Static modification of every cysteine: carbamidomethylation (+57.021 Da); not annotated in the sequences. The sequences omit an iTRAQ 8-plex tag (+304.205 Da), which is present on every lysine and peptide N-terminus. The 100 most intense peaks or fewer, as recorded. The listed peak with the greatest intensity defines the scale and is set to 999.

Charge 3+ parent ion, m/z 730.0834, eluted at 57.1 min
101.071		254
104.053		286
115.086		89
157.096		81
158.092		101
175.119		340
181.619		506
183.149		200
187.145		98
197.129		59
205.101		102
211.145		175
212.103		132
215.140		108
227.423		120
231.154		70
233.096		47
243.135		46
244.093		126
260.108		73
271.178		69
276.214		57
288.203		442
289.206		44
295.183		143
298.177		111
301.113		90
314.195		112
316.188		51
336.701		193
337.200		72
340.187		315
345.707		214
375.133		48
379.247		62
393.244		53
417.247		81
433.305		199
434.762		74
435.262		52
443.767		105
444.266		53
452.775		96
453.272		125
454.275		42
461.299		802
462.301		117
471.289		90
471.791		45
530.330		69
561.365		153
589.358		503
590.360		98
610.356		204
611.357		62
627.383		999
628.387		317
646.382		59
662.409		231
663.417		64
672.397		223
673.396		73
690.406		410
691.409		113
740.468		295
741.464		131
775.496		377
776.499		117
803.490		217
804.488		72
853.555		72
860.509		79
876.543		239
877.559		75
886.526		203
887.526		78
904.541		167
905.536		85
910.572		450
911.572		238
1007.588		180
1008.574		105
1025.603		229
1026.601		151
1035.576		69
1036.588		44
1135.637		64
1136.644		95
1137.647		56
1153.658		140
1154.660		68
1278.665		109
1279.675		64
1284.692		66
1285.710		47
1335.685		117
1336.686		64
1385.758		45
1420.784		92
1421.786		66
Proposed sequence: unknown

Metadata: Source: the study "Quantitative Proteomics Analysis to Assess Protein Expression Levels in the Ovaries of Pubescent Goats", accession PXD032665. Material from Capra hircus was analysed. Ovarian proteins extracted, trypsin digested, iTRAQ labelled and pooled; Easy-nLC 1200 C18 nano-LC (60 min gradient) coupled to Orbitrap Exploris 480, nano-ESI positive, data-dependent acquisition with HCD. Recorded for this sample: strain: Anhui white goat; material: ovary; itraq mix: prepubertal and pubertal ovaries. Proteolysis was carried out with trypsin.